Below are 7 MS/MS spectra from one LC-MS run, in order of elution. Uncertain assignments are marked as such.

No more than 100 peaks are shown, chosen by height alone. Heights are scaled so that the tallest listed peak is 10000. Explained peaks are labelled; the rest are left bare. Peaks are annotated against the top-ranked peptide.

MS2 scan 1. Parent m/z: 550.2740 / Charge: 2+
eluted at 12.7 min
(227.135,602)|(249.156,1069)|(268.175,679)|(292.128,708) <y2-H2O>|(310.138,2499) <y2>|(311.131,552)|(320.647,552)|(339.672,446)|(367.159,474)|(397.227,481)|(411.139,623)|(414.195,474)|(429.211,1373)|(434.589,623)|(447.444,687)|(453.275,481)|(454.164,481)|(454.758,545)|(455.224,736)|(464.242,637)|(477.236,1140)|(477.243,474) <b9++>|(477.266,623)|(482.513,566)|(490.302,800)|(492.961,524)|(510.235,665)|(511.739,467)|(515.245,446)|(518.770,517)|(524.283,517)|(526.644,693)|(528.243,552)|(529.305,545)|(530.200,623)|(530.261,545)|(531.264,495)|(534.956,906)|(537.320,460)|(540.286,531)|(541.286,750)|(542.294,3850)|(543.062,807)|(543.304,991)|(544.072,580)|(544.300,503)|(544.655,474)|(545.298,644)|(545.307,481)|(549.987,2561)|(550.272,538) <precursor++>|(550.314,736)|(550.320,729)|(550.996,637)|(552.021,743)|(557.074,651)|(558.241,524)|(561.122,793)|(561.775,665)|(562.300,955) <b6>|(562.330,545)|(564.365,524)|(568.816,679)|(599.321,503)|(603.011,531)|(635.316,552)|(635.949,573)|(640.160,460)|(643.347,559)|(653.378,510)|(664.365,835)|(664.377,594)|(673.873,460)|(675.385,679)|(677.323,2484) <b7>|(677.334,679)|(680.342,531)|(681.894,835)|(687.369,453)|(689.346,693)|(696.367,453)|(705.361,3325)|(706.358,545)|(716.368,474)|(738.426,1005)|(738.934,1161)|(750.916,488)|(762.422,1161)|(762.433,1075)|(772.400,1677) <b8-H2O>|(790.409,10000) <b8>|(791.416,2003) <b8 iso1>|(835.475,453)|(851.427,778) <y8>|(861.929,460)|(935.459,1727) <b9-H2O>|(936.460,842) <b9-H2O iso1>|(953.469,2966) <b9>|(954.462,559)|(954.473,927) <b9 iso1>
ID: FTKGGADLYQ
Confidence in the match: firm, 99%
Calculated mass: 1098.5346 Da; Mass error: -1.0 ppm; Order not fixed by the main ion series: F1-T2, K3-A6

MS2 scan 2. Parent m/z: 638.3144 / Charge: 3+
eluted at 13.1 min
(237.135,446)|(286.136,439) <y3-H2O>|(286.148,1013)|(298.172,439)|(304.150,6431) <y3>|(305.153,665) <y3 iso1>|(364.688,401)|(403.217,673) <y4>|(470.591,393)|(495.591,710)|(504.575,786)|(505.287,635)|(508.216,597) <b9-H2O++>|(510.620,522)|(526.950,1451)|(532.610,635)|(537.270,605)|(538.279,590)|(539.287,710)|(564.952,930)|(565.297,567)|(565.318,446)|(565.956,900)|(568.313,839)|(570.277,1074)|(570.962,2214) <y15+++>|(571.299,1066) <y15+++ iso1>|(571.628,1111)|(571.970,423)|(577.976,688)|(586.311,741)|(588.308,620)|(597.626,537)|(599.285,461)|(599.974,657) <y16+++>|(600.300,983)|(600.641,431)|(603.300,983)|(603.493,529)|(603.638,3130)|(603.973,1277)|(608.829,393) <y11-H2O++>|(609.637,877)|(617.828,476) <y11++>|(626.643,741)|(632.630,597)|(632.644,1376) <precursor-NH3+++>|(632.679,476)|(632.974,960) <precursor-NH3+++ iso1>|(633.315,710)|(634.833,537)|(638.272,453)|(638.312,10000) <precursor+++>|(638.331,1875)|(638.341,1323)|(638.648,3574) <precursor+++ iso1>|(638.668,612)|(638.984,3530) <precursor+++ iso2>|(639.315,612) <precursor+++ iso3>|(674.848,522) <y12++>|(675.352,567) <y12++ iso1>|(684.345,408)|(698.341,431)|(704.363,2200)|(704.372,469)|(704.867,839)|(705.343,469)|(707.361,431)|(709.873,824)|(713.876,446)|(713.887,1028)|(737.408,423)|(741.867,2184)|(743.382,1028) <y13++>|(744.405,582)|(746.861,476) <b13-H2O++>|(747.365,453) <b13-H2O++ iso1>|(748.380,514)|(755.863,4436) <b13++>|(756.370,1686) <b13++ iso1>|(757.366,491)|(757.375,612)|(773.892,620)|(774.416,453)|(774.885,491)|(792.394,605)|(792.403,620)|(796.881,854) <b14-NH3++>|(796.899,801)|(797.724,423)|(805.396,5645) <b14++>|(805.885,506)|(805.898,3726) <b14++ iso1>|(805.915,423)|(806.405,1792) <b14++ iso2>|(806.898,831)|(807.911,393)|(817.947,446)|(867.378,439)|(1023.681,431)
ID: DSPQHNPEQARLHVPTS
Confidence in the match: good, 90%
Calculated mass: 1911.9187 Da; Mass error: +1.4 ppm; Order not fixed by the main ion series: P3-Q4, P7-H13, P15-S17

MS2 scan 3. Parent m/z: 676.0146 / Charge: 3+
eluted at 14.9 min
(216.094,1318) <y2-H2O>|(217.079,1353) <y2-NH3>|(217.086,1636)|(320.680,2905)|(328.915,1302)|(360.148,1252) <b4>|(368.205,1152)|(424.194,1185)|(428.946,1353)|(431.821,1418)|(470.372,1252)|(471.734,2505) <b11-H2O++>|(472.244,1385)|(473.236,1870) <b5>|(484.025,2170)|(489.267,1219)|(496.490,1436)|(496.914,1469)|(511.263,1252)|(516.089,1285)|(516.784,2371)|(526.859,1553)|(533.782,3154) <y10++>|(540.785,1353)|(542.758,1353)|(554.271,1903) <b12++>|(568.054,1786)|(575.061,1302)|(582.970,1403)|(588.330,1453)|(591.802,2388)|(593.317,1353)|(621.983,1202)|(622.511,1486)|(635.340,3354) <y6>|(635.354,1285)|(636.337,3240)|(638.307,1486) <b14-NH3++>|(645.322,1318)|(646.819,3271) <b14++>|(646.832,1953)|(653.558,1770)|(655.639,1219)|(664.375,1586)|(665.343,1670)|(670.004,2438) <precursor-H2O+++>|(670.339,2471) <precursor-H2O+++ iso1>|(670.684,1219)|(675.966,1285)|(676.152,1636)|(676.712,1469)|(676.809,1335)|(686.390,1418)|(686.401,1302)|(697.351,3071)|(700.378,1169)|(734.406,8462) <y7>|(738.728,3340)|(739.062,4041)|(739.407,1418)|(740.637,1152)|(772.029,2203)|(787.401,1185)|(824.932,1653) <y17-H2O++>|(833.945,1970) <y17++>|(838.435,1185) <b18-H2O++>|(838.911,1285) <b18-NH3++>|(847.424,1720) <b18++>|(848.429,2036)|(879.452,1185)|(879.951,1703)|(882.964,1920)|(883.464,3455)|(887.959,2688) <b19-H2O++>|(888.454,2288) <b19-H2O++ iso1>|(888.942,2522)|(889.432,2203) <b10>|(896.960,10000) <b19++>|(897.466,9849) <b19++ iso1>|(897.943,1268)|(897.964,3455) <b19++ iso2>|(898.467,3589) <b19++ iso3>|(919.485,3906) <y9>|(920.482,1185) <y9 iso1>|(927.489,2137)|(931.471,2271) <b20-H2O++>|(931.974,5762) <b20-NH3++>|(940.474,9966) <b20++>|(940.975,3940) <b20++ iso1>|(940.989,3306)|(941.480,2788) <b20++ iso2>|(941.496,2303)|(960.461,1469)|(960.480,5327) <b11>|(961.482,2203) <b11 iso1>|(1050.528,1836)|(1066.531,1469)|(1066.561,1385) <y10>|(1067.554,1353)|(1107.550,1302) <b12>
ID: SSGQLKSGGSAFGQVKSSVSQ
Confidence in the match: firm, 99%
Calculated mass: 2025.0127 Da; Mass error: +4.6 ppm; Order not fixed by the main ion series: S1-Q4, K6-S10, G13-Q14, K16-S18

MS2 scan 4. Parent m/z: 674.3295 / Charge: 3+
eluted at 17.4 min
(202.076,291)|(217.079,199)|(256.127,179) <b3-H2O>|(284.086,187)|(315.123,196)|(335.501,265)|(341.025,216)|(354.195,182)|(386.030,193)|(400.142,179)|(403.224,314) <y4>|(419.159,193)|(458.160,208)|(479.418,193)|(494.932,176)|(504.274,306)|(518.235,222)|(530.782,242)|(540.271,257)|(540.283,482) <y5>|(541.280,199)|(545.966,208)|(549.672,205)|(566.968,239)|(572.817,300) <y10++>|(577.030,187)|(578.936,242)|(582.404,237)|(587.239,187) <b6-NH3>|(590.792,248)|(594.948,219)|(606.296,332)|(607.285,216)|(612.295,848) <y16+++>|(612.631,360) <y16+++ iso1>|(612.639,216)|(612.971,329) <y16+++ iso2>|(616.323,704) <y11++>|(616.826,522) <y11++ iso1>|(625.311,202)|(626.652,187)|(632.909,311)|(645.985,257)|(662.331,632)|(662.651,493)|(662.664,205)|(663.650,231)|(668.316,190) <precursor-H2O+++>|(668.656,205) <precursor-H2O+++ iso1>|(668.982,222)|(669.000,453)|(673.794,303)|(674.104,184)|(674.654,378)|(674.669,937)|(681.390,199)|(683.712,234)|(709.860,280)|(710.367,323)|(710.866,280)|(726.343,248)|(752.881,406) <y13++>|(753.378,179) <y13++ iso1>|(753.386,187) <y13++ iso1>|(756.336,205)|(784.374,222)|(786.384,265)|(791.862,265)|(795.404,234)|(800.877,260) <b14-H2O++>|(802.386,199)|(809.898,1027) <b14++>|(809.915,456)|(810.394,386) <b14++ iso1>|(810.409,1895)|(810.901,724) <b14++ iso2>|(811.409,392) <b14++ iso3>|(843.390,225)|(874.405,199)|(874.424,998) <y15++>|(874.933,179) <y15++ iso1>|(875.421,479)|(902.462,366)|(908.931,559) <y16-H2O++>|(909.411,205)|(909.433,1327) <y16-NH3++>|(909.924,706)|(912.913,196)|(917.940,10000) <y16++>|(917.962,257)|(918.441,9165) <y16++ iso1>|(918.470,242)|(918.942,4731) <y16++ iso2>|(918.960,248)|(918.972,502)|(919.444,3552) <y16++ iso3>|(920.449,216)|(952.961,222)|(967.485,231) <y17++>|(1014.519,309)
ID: SVSENSWSNFKSKHPSSI
Confidence in the match: firm, 99%
Calculated mass: 2019.9650 Da; Mass error: +0.8 ppm; Order not fixed by the main ion series: E4-N5, S6-W7, N9-K13, P15-I18

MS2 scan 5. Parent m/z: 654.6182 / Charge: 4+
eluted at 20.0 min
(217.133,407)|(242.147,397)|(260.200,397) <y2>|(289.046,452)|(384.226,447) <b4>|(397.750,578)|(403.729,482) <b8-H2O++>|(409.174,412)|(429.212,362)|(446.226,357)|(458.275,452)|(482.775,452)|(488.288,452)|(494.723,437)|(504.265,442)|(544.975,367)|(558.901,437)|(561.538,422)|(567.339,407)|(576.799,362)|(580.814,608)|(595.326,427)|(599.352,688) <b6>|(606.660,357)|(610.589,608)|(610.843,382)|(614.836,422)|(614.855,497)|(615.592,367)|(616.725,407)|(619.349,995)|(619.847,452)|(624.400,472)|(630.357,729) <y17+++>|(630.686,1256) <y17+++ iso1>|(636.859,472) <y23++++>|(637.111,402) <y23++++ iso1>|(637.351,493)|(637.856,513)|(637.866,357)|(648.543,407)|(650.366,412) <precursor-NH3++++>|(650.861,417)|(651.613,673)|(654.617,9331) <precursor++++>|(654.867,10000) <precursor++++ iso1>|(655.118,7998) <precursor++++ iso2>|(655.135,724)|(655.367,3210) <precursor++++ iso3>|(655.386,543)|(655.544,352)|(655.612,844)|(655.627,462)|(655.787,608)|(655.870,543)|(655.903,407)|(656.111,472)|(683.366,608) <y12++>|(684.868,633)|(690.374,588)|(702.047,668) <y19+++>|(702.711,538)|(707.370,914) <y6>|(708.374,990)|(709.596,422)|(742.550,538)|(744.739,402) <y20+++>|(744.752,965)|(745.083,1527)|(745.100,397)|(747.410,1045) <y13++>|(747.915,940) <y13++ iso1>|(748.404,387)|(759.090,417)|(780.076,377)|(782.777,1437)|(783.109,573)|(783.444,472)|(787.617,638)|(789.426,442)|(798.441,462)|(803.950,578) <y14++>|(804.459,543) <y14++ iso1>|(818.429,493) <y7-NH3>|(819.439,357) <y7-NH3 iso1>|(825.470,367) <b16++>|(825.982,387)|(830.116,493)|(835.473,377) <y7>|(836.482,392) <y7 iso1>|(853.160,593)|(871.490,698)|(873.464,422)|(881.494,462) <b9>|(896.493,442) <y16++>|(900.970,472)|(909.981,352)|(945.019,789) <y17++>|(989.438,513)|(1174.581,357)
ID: AAQLKSQPGQLKTIGQMKSQTMLK
Confidence in the match: firm, 99%
Calculated mass: 2614.4299 Da; Mass error: +5.3 ppm; Order not fixed by the main ion series: A2-L4, T13-Q16, S19-M22, L23-K24

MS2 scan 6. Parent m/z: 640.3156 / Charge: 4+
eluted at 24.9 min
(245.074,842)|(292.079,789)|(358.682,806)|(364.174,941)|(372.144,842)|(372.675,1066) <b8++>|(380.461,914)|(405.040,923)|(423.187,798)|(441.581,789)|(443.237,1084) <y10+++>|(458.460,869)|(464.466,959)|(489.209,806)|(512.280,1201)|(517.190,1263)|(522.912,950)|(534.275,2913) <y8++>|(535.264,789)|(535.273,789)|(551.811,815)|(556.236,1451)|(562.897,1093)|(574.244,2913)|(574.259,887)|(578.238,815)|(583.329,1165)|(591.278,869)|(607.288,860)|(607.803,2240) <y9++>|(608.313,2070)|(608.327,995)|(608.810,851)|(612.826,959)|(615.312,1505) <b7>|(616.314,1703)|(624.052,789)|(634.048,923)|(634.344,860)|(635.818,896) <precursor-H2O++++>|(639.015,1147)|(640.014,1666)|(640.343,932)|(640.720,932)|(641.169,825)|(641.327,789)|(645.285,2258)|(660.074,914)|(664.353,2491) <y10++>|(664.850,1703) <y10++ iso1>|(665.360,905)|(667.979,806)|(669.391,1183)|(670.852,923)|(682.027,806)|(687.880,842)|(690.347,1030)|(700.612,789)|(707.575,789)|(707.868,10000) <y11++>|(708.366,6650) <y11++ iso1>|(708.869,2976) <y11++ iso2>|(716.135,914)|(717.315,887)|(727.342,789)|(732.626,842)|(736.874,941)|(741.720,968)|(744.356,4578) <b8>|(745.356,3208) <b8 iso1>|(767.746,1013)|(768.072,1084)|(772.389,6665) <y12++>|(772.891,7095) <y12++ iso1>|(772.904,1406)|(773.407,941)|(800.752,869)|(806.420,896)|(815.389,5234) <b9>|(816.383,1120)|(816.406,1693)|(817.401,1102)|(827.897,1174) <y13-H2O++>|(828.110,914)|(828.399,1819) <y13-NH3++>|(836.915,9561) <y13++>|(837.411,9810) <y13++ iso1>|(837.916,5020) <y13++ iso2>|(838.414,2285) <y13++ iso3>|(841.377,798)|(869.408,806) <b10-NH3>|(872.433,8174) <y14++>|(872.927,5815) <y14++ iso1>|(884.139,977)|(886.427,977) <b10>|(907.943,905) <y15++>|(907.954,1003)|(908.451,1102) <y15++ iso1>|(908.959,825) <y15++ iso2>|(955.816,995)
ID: GIKGGSDEAAEESLFMQSQRRVY
Confidence in the match: good, 90%
Calculated mass: 2557.2231 Da; Mass error: +4.0 ppm; Order not fixed by the main ion series: G1-D7, M16-Y23

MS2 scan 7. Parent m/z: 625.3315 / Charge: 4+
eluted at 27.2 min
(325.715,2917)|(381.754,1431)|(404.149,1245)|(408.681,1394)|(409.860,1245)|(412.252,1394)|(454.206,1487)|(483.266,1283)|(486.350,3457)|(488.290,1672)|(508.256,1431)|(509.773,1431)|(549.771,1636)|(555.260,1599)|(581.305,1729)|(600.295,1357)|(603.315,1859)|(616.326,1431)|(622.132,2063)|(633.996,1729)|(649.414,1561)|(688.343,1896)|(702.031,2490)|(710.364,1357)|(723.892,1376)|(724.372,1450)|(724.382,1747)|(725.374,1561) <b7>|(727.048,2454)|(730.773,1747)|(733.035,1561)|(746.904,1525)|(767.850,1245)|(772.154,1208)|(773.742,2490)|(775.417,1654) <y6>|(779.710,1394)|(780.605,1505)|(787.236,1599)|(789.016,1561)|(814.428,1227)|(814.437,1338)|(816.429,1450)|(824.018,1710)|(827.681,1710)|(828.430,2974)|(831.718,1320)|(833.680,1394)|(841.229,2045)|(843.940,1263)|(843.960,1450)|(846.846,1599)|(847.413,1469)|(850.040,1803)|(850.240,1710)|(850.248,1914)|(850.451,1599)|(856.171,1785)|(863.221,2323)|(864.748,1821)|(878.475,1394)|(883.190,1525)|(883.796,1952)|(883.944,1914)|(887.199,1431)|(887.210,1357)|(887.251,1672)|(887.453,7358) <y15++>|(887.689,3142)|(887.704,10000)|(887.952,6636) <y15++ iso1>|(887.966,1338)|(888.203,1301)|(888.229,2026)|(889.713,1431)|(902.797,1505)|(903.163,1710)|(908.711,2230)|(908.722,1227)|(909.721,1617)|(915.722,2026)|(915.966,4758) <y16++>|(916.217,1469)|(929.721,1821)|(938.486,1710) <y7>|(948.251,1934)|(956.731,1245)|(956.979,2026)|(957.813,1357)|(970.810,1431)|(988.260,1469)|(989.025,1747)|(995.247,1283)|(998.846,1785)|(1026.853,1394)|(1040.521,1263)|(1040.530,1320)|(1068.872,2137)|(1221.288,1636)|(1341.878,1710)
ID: DQPLLTGHSSNKKPGYTM(ox)VPRR
Confidence in the match: tentative, 55%
Also possible: DQPLLTGHSSNKKP(ox)GYTMVPRR (speculative, 5%)
Localization is not certain.

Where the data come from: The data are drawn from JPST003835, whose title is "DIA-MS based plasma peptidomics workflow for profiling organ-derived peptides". Sample origin: Mus musculus. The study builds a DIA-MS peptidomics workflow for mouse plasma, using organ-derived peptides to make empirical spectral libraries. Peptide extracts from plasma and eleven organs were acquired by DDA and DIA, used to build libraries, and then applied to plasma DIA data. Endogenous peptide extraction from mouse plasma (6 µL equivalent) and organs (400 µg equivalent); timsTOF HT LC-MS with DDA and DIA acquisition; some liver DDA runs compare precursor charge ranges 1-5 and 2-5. Digestion enzyme: none used. These spectra were measured on timsTOF HT.